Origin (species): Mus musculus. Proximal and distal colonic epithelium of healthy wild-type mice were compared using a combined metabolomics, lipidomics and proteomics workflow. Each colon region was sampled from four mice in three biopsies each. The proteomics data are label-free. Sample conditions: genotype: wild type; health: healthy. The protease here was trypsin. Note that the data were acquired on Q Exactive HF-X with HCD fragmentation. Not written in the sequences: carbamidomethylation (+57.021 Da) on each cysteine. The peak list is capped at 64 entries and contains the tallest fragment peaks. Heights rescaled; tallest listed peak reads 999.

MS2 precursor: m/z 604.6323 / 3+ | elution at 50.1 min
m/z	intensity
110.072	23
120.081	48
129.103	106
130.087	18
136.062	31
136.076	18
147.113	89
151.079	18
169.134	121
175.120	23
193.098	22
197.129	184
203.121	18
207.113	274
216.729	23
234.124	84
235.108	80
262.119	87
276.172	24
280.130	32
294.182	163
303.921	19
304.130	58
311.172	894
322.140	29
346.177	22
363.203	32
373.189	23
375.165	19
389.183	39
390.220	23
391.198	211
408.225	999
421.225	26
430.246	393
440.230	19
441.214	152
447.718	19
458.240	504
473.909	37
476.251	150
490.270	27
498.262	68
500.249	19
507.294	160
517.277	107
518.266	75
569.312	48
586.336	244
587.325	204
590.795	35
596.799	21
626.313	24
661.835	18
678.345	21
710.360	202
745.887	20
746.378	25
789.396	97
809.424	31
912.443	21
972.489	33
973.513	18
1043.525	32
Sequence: SFSAPAAHAYGHETPLR
Estimated confidence: near certain
Close rivals: none
Explained intensity: 16%
Backbone bonds with an ion: 10 of 16
Protein: Tensin-1 (Tns1, E9Q0S6)
Measured neutral mass: 1810.875 Da
Order not shown by the fragments: S1-F2, G11-L16
Fragment ions: 207.113 (a2), 710.360 (y13++), 789.396 (y15++), 235.108 (b2), 304.130 (b3-H2O), 120.081 (imm(F)), 590.795 (y10++), 972.489 (y8), 1043.525 (y9), 809.424 (y7), 322.140 (b3), 626.313 (y11++), 110.072 (imm(H)), 175.120 (y1), 745.887 (y14++), 375.165 (b4-H2O), 661.835 (y12++), 136.076 (imm(Y))